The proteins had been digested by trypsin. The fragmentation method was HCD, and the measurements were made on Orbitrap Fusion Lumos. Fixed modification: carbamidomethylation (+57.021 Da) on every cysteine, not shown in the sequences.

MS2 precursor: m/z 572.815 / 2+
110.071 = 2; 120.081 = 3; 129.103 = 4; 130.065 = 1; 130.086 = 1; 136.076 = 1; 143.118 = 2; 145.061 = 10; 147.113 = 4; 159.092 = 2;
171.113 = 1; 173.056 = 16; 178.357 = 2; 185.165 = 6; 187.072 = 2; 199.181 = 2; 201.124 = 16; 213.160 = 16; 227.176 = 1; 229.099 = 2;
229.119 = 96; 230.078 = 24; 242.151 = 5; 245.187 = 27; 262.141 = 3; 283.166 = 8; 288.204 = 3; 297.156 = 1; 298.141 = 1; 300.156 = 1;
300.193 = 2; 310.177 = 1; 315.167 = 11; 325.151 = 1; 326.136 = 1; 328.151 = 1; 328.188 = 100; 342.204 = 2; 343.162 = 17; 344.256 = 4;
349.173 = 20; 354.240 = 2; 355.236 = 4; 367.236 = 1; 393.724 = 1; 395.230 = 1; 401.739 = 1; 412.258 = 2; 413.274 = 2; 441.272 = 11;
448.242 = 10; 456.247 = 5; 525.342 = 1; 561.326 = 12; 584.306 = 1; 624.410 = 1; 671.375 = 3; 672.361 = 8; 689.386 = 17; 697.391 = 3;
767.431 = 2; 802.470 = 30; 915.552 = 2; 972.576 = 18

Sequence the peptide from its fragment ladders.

Precursor record: m/z 572.815 | charge 2+ | neutral mass 1143.615 Da.

Stepping through the y ions from the C-terminus, beginning from water plus a proton (19.018):
y1 147.113: +128.095 = K
y2 262.141: +115.028 = D
y3 349.173: +87.032 = S
y4 448.242: +99.069 = V
y5 561.326: +113.084 = L/I
y6 689.386: +128.060 = Q
y7 802.470: +113.084 = L/I
y8 915.552: +113.082 = L/I
y9 972.576: +57.024 = G
From the last y ion to the whole peptide (MH+): 172.05 = maybe D + G; order not shown

Stepping through the b ions from the N-terminus, beginning from a proton (1.007):
b? 173.056: +172.049 = maybe D + G; order not shown
b? 230.078: +57.022 = G
b? 343.162: +113.084 = L/I
b? 456.247: +113.085 = L/I
b? 584.306: +128.059 = Q
b? 697.391: +113.085 = L/I

The steps fix [172.049 Da]GLLQLVSDK, where a mass stands for residues that they leave open. Each L may be isoleucine.

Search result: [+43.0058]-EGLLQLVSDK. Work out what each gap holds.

- [+43.0058]-E: calculated 172.048, observed 172.049
The peptide's calculated mass is 1143.614 Da.

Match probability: 90%
Assignments: 147.11 (y1) | 262.14 (y2) | 349.17 (y3) | 448.24 (y4) | 561.33 (y5) | 689.39 (y6) | 802.47 (y7) | 401.74 (y7(2+)) | 915.55 (y8) | 972.58 (y9) | 173.06 (b1) | 230.08 (b2) | 343.16 (b3) | 456.25 (b4) | 584.31 (b5) | 697.39 (b6) | 129.10 (y1-18) | 130.09 (y1-17) | 671.38 (y6-18) | 672.36 (y6-17) | 325.15 (b3-18) | 145.06 (a1) | 315.17 (a3) | 300.19 (internal LVS) | 355.24 (internal LLQ) | 412.26 (internal GLLQ)